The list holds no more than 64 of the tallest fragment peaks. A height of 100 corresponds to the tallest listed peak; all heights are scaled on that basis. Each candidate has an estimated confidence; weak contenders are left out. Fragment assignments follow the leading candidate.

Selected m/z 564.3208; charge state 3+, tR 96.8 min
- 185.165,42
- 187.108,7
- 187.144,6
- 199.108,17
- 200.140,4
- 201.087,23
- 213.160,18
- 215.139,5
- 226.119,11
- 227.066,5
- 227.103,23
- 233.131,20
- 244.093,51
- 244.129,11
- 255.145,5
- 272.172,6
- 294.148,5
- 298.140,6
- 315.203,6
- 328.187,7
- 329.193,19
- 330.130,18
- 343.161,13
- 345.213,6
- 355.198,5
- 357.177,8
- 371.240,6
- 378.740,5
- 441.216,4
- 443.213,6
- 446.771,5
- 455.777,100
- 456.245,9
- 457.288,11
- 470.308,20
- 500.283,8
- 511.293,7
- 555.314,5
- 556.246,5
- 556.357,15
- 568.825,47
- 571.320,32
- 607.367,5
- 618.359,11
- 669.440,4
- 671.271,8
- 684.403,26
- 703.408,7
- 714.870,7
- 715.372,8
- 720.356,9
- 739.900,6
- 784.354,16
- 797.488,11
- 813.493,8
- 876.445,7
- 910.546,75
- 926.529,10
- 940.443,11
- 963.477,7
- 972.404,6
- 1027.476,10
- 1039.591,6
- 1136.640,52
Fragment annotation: y9++ (455.78); y9 (910.55); y11 (1136.64); int(DQ) (244.09); y11++ (568.83); a2 (185.17); int(PE) (227.10); y3 (329.19); b2 (213.16); int(PE-CO) (199.11); y5 (556.36); int(DQV) (343.16); y4 (457.29); y12++ (618.36); b4 (456.25); int(IDQ) (357.18); y8 (813.49); b3 (328.19); y10-H2O++ (511.29); y10 (1039.59); y14++ (739.90); int(PGSI) (355.20); b5 (555.31); y7++ (378.74); y9-H2O++ (446.77); y6 (669.44)
ID: VIDQVPEPGSIVKPGR - firm, 98%
PTMs: none
Calculated monoisotopic mass: 1689.9414 Da
Error: -0.5 ppm
Bonds covered: 12 of 15
Species: Chlorobaculum tepidum
Order taken from the database: V1-I2, P14-R16
Probable second peptide in the scan: AEELIAEVPR, 2+, precursor 563.81. Ions: b2 (201.09); y2 (272.17); b3 (330.13); y3 (371.24); b4 (443.21); y4 (500.28); y5 (571.32); y6 (684.40); y7 (797.49); y8 (926.53)

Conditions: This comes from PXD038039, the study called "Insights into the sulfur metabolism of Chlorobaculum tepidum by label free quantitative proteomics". The sample was sourced from Chlorobaculum tepidum TLS. Recorded for this sample: material: whole cell lysate; time: 40 hours post incubation. Peptides were generated by digestion with trypsin. Fragmentation was done with HCD.